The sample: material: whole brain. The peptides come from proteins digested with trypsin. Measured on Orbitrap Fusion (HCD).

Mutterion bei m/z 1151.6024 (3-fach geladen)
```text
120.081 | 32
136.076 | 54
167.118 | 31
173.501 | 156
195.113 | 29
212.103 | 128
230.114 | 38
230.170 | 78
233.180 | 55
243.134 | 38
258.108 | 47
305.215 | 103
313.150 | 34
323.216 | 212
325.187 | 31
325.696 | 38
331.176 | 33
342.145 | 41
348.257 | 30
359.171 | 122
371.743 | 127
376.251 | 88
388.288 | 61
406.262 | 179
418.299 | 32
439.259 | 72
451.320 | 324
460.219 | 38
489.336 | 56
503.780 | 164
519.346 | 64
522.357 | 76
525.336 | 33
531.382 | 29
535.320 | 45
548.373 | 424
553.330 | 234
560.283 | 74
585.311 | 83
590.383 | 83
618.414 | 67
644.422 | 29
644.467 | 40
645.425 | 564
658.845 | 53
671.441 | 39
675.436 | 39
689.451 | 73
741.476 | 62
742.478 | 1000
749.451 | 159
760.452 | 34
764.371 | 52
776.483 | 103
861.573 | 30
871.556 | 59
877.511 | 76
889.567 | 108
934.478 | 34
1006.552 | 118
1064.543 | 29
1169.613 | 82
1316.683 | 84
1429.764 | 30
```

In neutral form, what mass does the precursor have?
M = (m/z − 1.00728) × 3 = 3451.785 Da.

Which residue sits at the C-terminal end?
K = lysine.

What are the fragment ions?
ion	m/z
y1+	451.320
y2+	548.373
y3+	645.425
y3++	323.216
y4+	742.478
y4++	371.743
b1+	406.262
b2+	553.330
b4+	749.451
b5+	877.511
b6+	1006.552
b7+	1169.613
b8+	1316.683
b9+	1429.764
b2-H2O+	535.320
a2+	525.336
internal PP-CO	167.118
internal PP	195.113
internal TQ-H2O	212.103
internal TQ	230.114
internal LE	243.134
internal QE	258.108
internal PVQ	325.187
imm(F)	120.081
imm(Y)	136.076
tag ion	305.215

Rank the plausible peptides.
* [+304.2071]-TFPVQEYFLEDC[+57.0215]IQM[+15.9949]TQFIPPPK[+304.2071], highly likely, 90%

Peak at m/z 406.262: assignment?
For m/z 406.262, the assignment is b1+: the first residue (T), charge 1+.

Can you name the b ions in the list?
b1, b2, b4, b5, b6, b7, b8 and b9.